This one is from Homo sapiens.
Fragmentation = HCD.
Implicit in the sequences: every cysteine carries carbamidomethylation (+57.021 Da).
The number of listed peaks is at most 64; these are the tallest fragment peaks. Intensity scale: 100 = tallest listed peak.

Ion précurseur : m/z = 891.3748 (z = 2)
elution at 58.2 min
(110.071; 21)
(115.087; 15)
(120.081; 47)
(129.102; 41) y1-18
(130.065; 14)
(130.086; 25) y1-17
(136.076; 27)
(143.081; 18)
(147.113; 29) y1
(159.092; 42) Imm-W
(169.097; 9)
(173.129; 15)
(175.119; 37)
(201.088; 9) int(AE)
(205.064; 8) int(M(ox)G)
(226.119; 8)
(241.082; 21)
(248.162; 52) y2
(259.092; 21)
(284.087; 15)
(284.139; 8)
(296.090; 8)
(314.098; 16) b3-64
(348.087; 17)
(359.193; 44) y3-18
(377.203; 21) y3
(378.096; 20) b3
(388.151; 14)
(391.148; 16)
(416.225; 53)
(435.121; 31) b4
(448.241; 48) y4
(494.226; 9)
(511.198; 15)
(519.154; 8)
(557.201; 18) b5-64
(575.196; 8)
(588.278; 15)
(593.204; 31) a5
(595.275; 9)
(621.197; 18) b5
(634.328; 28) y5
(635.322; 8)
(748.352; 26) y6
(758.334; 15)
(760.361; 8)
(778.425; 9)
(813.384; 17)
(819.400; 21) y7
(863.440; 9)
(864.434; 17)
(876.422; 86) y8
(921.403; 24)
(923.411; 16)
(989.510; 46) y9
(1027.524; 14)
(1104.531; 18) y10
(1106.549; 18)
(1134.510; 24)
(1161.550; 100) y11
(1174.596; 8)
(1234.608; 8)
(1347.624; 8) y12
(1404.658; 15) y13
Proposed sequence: DDM(ox)GWGDLGANWAETK
Reliability: secure
Intensity explained: 55%; Backbone bonds with an ion: 13 of 15; Observed mass: 1780.735 Da; Order taken from the database: D1-M3